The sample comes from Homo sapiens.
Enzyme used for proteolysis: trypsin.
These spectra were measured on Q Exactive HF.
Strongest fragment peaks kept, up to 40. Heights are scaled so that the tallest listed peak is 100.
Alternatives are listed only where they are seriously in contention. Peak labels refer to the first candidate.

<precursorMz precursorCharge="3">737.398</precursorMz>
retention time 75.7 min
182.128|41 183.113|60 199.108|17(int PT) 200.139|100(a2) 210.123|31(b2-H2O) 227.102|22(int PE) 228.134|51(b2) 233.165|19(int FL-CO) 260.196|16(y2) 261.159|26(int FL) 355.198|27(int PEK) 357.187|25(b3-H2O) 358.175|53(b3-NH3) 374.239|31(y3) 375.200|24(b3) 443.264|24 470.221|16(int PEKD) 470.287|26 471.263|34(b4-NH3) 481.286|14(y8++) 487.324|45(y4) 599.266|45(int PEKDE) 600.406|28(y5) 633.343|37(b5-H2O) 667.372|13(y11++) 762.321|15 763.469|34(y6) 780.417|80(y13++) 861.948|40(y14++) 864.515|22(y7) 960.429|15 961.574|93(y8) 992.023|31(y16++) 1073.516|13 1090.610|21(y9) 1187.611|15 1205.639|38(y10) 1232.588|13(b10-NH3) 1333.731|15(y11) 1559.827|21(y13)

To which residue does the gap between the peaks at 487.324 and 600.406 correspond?
Here the gap is 113.082, a match for leucine or isoleucine (L/I) with its residue mass of 113.084.

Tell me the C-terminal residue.
K, that is, lysine.

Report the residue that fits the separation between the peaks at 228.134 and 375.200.
Spacing 147.066 -> phenylalanine (F), residue mass 147.068.

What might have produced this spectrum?
1) QVFLYPEKDEPTYILNIK (high, 99%)

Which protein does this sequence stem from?
Apolipoprotein B-100 (APOB, P04114), residues 140 to 157.

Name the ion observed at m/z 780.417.
The peak at m/z 780.417 is y13++: the last 13 residues (PEKDEPTYILNIK), charge 2+.